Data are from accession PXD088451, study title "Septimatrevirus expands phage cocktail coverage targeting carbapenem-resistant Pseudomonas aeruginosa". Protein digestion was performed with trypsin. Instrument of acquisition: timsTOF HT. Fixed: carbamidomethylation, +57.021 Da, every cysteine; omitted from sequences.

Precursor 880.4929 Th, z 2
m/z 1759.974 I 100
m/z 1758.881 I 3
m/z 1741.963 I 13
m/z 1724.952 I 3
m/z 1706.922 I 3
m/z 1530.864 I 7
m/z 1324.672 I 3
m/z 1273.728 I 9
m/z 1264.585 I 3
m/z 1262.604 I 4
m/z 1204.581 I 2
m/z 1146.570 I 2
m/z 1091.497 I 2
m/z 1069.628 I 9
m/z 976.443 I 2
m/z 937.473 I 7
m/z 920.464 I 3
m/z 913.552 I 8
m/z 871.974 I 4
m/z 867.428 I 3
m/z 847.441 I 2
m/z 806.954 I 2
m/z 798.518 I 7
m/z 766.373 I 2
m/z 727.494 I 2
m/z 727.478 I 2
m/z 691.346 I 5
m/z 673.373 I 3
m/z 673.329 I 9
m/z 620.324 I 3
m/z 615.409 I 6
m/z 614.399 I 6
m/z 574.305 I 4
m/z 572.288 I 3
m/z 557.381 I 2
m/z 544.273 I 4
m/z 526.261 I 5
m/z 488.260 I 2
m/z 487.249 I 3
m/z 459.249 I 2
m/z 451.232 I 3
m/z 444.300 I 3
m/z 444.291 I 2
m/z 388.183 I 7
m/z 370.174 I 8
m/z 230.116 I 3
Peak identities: y4 = 444.291; y5 +L = 557.381; y6 +G = 614.399; y7 +L = 727.478; y8 +A = 798.518; y9 +D = 913.552; y11 +GV = 1069.628; y13 +GF = 1273.728; y16 +GTV = 1530.864; b2 +TQ = 230.116; b4 +GT = 388.183; b5 +V = 487.249; b6 +G = 544.273; b7 +F = 691.346; b9 +GV = 847.441; b12 +DAL = 1146.570; b4-H2O = 370.174; b6-H2O = 526.261; b7-H2O = 673.329; parent-NH3++ = 871.974; parent = 1759.974
Suggested sequence: TQGTVGFGVDALGLLGVR
Probability correct: 0.99
Elemental formula: C78H130N22O24
Theoretical neutral mass: 1758.9628 Da
Precursor mass error: +4.8 ppm
Share of listed intensity explained: 71%
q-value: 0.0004
Precursor neutral mass: 1758.971 Da
Cleavage: one end was not made by the enzyme